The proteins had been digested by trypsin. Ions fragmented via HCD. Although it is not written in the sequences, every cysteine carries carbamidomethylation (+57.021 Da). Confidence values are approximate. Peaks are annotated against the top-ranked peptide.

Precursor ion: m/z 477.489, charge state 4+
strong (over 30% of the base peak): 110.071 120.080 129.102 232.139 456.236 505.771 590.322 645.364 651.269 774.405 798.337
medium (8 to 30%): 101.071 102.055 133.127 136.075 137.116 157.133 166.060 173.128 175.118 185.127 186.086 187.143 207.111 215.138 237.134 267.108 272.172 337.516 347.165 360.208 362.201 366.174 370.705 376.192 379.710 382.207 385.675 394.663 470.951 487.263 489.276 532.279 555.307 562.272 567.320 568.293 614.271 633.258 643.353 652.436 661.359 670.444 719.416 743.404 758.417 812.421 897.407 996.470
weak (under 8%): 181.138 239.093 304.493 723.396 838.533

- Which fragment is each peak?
  175.118 -> y(1) | 232.139 -> y(2) | 347.165 -> y(3) | 532.279 -> y(5) | 645.364 -> y(6) | 774.405 -> y(7) | 456.236 -> y(8) 2+ | 304.493 -> y(8) 3+ | 505.771 -> y(9) 2+ | 337.516 -> y(9) 3+ | 555.307 -> y(10) 2+ | 651.269 -> b(5) | 798.337 -> b(6) | 897.407 -> b(7) | 996.470 -> b(8) | 633.258 -> b(5)-H2O | 102.055 -> a(1) | 237.134 -> VH internal | 267.108 -> HE internal | 366.174 -> VHE internal | 110.071 -> imm. H | 120.080 -> imm. F | 136.075 -> imm. Y

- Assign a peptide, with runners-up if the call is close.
  - ERYSDFVVHEIGKDGR 99%